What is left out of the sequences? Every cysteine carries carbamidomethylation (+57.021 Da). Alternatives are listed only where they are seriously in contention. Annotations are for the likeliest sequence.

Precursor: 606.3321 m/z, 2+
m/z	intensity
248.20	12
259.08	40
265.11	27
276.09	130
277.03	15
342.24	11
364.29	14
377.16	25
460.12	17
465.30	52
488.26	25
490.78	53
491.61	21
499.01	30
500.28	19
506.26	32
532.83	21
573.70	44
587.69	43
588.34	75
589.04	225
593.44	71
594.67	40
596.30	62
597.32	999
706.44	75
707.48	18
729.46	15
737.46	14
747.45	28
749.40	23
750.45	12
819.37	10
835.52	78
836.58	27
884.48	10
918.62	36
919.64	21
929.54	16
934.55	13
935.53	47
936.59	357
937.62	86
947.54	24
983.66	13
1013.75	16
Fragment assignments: 265.11 -> y2, 364.29 -> y3, 465.30 -> y4, 593.44 -> y5, 706.44 -> y6, 835.52 -> y7, 936.59 -> y8, 532.83 -> y9(2+), 276.09 -> b2, 377.16 -> b3, 506.26 -> b4, 747.45 -> b6, 947.54 -> b8, 918.62 -> y8-18, 259.08 -> b2-17, 488.26 -> b4-18, 597.32 -> parent-18(2+), 707.48 -> y6 iso1, 836.58 -> y7 iso1, 919.64 -> y8-18 iso1, 937.62 -> y8 iso1
Top candidate: FQTEIQTVNK[+4.0251] (confident)
Modified residues: a SILAC label on K10 | Elemental formula: C53H82[2H]4N14O18 | Calculated mass: 1210.6496 Da | Bonds covered: 8 of 9 | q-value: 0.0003 | Neutral mass: 1210.650 Da | Residues whose order the peaks leave open: N9-K10

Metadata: Sample organism: Homo sapiens. Affinity purification of GFP-tagged H/ACA RNP proteins (NAF1, NHP2, GAR1) from inducible HEK293 cells with SILAC labelling against control cells without the tagged protein. The aim is to map the interactome and the assembly intermediates of box H/ACA RNPs. The sample: strain: Flp-In T-REx 293; material: cells; time: 3 h induction. The proteins underwent trypsin digestion. The mass spectrometer used for acquisition was LTQ Orbitrap Elite. The fragment scans are low resolution (about ±0.5 m/z).